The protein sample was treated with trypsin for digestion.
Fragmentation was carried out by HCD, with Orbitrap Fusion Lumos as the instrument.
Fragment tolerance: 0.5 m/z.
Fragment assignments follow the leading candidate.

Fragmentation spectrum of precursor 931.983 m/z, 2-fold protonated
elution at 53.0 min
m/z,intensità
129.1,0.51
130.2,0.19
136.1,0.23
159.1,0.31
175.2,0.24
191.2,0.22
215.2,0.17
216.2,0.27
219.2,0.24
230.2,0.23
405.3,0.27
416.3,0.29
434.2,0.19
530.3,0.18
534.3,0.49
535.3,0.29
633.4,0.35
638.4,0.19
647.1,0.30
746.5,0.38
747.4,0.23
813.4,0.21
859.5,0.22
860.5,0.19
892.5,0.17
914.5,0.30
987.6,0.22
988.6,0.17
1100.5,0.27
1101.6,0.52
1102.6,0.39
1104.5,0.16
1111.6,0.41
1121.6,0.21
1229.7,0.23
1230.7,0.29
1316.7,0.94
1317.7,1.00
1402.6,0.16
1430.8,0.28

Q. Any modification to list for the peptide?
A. No, none.

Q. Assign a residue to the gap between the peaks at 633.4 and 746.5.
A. The spacing of 113.1 matches leucine or isoleucine (L/I), whose residue mass is 113.1.

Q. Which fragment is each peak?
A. 175.2 = y1+ +R | 405.3 = y3+ +TE | 534.3 = y4+ +E | 633.4 = y5+ +V | 746.5 = y6+ +L | 859.5 = y7+ +I | 987.6 = y8+ +Q | 1101.6 = y9+ +N | 1229.7 = y10+ +Q | 1316.7 = y11+ +S | 219.2 = b2+ +AF | 434.2 = b4+ +NT | 1230.7 = b11+ | 416.3 = b4-H2O+ | 530.3 = b5-NH3+ | 1100.5 = b10-NH3+ | 191.2 = a2+ | 1430.8 = a13+ | 747.4 = y6+ iso1 | 988.6 = y8+ iso1 | 1102.6 = y9+ iso1

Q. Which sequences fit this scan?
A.
1. AFNTLSQNQILVETER: 0.99

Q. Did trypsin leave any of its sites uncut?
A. Missed cleavages: none.

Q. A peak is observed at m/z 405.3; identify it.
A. Peak at m/z 405.3, assigned y3+: the last 3 residues (TER), charge 1+.

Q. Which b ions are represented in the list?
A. b2, b4 and b11.

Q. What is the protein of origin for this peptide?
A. Capping protein, Arp2/3 and myosin-I linker protein 3 (Carmil3, Q3UFQ8), residues 74 to 89.